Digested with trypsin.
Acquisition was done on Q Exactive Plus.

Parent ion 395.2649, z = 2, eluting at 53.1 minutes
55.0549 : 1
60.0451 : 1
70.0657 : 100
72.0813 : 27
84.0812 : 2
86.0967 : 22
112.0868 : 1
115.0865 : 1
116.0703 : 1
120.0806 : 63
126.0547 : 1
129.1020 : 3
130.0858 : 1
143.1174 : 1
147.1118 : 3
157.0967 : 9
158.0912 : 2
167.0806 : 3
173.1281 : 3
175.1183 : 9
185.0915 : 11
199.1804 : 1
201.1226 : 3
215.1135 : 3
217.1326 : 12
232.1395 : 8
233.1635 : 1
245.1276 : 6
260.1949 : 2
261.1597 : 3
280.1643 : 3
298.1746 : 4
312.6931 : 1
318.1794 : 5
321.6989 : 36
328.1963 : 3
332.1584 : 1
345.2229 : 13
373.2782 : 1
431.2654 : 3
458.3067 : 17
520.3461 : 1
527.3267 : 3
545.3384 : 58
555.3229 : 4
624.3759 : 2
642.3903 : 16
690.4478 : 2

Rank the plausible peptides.
VGIFLIK
Chance of being right: 99%

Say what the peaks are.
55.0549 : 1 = none
60.0451 : 1 = none
70.0657 : 100 = none
72.0813 : 27 = immonium V
84.0812 : 2 = immonium K-NH3
86.0967 : 22 = immonium L/I
112.0868 : 1 = none
115.0865 : 1 = none
116.0703 : 1 = none
120.0806 : 63 = immonium F
126.0547 : 1 = none
129.1020 : 3 = a(2)
130.0858 : 1 = y(1)-NH3
143.1174 : 1 = none
147.1118 : 3 = y(1)
157.0967 : 9 = b(2)
158.0912 : 2 = none
167.0806 : 3 = none
173.1281 : 3 = none
175.1183 : 9 = none
185.0915 : 11 = none
199.1804 : 1 = none
201.1226 : 3 = none
215.1135 : 3 = none
217.1326 : 12 = none
232.1395 : 8 = none
233.1635 : 1 = none
245.1276 : 6 = none
260.1949 : 2 = y(2)
261.1597 : 3 = none
280.1643 : 3 = none
298.1746 : 4 = none
312.6931 : 1 = none
318.1794 : 5 = internal-GIF
321.6989 : 36 = none
328.1963 : 3 = none
332.1584 : 1 = none
345.2229 : 13 = none
373.2782 : 1 = y(3)
431.2654 : 3 = internal-GIFL
458.3067 : 17 = none
520.3461 : 1 = y(4)
527.3267 : 3 = none
545.3384 : 58 = none
555.3229 : 4 = none
624.3759 : 2 = none
642.3903 : 16 = none
690.4478 : 2 = y(6)